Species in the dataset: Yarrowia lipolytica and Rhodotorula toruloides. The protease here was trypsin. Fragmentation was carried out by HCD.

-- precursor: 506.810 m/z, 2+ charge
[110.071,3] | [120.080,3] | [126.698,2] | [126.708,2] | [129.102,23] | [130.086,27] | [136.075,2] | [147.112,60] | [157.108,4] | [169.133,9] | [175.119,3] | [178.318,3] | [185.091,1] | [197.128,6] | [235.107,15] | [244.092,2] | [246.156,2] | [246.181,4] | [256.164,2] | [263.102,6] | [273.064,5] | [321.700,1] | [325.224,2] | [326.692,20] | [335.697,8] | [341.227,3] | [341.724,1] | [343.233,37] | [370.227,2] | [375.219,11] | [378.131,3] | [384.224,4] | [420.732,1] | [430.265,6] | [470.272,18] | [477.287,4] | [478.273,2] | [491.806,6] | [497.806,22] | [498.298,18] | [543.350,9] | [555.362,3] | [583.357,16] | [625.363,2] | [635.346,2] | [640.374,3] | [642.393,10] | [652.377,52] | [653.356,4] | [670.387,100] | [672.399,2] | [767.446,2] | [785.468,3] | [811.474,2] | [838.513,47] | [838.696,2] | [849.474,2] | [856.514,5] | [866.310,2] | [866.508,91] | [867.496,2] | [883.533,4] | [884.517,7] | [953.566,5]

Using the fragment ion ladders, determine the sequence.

Converting the precursor at m/z 506.810 (2+) to neutral mass gives 1011.605 Da.

y ladder (C-terminus first), start = water + proton (19.018):
y1 147.112: +128.094 = K
y2 246.181: +99.069 = V
y3 343.233: +97.052 = P
y4 430.265: +87.032 = S
y5 543.350: +113.085 = L/I
y6 672.399: +129.049 = E
y7 785.468: +113.069 = L/I
y8 856.514: +71.046 = A
What remains between the final y ion and the whole peptide (MH+)? 156.10 = R

b ions, from the N-terminus, starting at a proton (1.007):
b? 341.227: +340.220 = a stretch that the mass alone does not identify
b? 470.272: +129.045 = E
b? 583.357: +113.085 = L/I
b? 670.387: +87.030 = S
b? 767.446: +97.059 = P
b? 866.508: +99.062 = V
Gap from the last b ion to MH+ - H2O: 128.09 = K

The match is RALELSPVK (calculated mass 1011.608 Da). The ladders do not distinguish L from I.

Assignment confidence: 0.99
Ion assignments:
* 670.387 = b6
* 866.508 = b8
* 147.112 = y1
* 652.377 = b6-H2O
* 838.513 = a8
* 343.233 = y3
* 130.086 = y1-NH3
* 129.102 = y1-H2O
* 497.806 = prec-H2O++
* 326.692 = b6-H2O++
* 470.272 = b4
* 498.298 = prec-NH3++
* 583.357 = b5
* 375.219 = b7-H2O++
* 642.393 = a6
* 169.133 = int PV-CO
* 543.350 = y5
* 335.697 = b6++
* 197.128 = int PV
* 430.265 = y4
* 856.514 = y8
* 384.224 = b7++
* 653.356 = b6-NH3
* 246.181 = y2
* 785.468 = y7
* 341.227 = b3
* 555.362 = a5
* 849.474 = b8-NH3
* 325.224 = y3-H2O
* 672.399 = y6
* 767.446 = b7
* 185.091 = int SP